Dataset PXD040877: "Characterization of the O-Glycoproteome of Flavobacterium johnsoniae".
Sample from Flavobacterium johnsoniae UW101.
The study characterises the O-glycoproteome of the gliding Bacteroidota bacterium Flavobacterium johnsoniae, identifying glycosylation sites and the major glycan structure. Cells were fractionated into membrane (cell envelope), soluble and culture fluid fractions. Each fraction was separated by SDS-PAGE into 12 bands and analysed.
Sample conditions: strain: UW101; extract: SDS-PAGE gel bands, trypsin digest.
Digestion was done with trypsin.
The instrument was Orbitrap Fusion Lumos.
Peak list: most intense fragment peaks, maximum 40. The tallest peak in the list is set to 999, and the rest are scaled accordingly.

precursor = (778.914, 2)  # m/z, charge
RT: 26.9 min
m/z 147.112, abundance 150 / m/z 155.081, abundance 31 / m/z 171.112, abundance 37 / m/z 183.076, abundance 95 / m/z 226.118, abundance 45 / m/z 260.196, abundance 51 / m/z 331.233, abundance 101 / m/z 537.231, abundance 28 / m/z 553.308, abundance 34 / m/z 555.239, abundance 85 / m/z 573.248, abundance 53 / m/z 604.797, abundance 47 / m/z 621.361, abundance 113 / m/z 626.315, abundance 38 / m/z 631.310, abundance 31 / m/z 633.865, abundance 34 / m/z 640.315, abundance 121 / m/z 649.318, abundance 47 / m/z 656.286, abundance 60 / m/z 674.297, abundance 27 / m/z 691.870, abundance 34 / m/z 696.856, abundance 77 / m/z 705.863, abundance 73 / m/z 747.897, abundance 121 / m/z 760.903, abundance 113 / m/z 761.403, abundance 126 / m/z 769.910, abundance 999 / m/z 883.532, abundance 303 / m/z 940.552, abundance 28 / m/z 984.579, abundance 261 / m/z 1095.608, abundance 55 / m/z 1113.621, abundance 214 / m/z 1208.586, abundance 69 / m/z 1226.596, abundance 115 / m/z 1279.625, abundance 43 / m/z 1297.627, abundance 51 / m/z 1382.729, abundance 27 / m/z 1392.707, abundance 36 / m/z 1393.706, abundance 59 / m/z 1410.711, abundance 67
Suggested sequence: [Acetyl]-TGDKETPARLDAIK (confidence 90%)
Modifications: acetylation on the N-terminus
Calculated mass: 1555.8206 Da
Organism: Flavobacterium johnsoniae
Annotation:
147.112  y(1)
260.196  y(2)
331.233  y(3)
883.532  y(8)
984.579  y(9)
1113.621  y(10)
621.361  y(11)^2+
573.248  b(5)
674.297  b(6)
1226.596  b(11)
1297.627  b(12)
649.318  b(12)^2+
1410.711  b(13)
705.863  b(13)^2+
1095.608  y(10)-H2O
183.076  b(2)-H2O
555.239  b(5)-H2O
656.286  b(6)-H2O
1208.586  b(11)-H2O
604.797  b(11)-H2O^2+
1279.625  b(12)-H2O
640.315  b(12)-H2O^2+
1392.707  b(13)-H2O
696.856  b(13)-H2O^2+
1382.729  a(13)
769.910  parent-H2O^2+
553.308  int(PARLD)
1393.706  b(13)-H2O isotope